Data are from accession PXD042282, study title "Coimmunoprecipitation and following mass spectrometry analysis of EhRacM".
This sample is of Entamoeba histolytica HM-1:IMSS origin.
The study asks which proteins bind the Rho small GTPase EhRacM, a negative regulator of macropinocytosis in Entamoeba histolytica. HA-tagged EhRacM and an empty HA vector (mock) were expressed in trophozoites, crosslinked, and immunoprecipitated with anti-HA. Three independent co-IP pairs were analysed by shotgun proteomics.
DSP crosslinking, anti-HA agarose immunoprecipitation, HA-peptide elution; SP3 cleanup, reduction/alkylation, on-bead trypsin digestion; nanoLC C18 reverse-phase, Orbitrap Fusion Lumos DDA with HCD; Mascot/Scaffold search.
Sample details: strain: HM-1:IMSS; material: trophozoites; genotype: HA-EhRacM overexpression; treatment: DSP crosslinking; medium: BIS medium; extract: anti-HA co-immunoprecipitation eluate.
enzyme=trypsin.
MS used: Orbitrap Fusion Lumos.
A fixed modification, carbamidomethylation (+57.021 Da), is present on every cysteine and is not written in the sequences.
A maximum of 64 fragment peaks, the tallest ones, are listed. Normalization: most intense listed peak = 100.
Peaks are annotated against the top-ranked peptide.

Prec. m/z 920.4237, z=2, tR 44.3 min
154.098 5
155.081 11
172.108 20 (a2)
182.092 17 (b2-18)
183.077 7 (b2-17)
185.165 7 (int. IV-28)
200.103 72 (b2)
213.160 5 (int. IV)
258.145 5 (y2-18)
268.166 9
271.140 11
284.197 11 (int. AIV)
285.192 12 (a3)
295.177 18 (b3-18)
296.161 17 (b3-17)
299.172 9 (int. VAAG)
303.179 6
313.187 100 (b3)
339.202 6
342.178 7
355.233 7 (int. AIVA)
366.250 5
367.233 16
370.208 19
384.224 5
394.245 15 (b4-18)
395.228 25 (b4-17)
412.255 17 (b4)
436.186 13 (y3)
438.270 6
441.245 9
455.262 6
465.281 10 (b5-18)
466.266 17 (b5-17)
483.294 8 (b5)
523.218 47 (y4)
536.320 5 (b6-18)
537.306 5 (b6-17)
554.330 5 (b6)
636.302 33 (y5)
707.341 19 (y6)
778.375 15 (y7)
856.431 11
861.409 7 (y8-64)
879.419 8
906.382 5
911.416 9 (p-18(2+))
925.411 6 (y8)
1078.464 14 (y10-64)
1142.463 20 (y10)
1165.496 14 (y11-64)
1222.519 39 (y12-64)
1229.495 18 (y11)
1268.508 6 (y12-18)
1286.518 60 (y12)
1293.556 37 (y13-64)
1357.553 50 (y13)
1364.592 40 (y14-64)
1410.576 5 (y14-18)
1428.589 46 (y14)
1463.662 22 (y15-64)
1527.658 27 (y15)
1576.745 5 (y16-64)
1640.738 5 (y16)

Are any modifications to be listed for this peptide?
Yes, namely oxidation on M11.

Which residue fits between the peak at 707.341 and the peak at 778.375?
Peak-to-peak difference 71.034; matches alanine (A), residue mass 71.037.

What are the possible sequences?
QAIVAAGSGCM[+15.9949]AALSCEK
Assignment confidence: 99%

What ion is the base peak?
m/z 313.187 is due to b3, that is, the first 3 residues (QAI), charge 1+.